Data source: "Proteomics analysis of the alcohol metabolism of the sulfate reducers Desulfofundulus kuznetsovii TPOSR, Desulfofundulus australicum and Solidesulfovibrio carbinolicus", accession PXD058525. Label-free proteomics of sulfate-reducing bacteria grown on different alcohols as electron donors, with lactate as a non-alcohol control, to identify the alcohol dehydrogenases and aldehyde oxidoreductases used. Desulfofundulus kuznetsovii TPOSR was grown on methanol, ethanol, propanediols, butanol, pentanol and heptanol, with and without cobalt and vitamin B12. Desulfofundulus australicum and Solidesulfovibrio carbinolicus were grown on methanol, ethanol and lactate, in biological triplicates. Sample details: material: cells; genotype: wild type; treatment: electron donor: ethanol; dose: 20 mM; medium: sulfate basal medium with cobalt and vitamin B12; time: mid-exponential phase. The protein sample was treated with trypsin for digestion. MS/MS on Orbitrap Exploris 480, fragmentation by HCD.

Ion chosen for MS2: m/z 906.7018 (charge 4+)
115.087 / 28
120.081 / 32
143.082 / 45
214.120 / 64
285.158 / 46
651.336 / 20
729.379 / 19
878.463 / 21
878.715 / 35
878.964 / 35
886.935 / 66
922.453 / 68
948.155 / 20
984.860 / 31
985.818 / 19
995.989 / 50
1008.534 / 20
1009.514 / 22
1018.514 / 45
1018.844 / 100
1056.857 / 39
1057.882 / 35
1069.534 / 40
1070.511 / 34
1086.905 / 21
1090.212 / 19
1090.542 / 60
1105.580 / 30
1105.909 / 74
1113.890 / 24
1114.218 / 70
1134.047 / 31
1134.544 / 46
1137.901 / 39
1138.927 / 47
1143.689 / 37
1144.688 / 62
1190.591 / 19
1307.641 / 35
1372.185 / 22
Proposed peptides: {"AAAAATNPDVKSFLEFFAGEEARHQAIFEAMAGR": 0.90}
Mods: none
Mass error: +4.2 ppm
Share of listed intensity explained: 58%
Cleavages seen: 13 of 33
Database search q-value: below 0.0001
Source protein: Rubrerythrin (C3Y92_00590, A0A4P6HGD8)
Location: 28-61
Labelled peaks: 729.379 (y(13)²⁺), 886.935 (y(16)²⁺), 922.453 (y(17)²⁺), 995.989 (y(18)²⁺), 1069.534 (y(19)²⁺), 1134.047 (y(20)²⁺), 1190.591 (y(21)²⁺), 1307.641 (y(23)²⁺), 1018.514 (y(27)³⁺), 1090.212 (y(29)³⁺), 1113.890 (y(30)³⁺), 143.082 (b(2)), 214.120 (b(3)), 285.158 (b(4)), 115.087 (a(2)), 120.081 (imm(F)), 1018.844 (y(27)³⁺ M+1), 1090.542 (y(29)³⁺ M+1), 1114.218 (y(30)³⁺ M+1), 1134.544 (y(20)²⁺ M+1)